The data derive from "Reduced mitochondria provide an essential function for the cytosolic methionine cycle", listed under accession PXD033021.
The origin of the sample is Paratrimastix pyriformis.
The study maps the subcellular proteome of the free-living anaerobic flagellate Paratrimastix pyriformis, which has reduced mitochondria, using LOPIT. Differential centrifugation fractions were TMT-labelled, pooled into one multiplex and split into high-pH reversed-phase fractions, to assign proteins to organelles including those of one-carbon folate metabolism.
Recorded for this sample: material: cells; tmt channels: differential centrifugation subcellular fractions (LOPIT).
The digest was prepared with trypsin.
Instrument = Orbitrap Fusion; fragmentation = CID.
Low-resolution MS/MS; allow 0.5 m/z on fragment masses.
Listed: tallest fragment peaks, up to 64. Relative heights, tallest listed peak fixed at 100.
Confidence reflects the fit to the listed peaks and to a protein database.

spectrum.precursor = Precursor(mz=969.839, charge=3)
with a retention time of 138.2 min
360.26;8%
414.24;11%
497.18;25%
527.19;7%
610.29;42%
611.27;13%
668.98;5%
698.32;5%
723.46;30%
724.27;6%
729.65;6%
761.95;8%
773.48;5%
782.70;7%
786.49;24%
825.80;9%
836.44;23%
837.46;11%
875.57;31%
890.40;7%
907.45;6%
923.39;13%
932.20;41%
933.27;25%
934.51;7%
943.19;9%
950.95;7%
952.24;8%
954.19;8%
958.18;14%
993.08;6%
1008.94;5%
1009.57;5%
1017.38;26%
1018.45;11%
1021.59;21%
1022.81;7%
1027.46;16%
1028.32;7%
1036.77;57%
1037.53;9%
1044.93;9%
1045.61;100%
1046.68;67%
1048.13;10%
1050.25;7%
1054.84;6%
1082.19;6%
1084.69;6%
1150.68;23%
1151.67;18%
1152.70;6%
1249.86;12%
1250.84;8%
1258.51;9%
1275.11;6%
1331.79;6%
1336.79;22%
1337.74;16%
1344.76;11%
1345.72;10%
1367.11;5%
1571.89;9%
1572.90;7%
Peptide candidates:
  [TMT6plex]-AWC[Carbamidomethyl]LDGLPSDNLSVENALILHNAR - 0.99
PTMs: a TMT 6/10/11-plex tag on the N-terminus and carbamidomethylation on C3; Chemical formula: C124[13C]4H204N35[15N]O39S; Share of listed intensity explained: 73%; Protein: Dynein heavy chain 1 (PAPYR_1981, A0ABQ8UXC6); Observed mass: 2906.495 Da
Fragment matches:
360.26 → y3
497.18 → y4
610.29 → y5
723.46 → y6
836.44 → y7
907.45 → y8
1021.59 → y9
1150.68 → y10
1249.86 → y11
1336.79 → y12
668.98 → y12^2
782.70 → y14^2
932.20 → y17^2
1017.38 → y19^2
875.57 → b5
1045.61 → b7
1344.76 → b10
1571.89 → b12
786.49 → b12^2
1036.77 → b17^2
1331.79 → b22^2
1367.11 → b23^2
773.48 → y14-H2O^2
1027.46 → b7-H2O or b17-H2O^2
611.27 → y5 M+1
724.27 → y6 M+1
837.46 → y7 M+1
1046.68 → b7 M+1
1151.67 → y10 M+1
1250.84 → y11 M+1
1337.74 → y12 M+1
1345.72 → b10 M+1
1572.90 → b12 M+1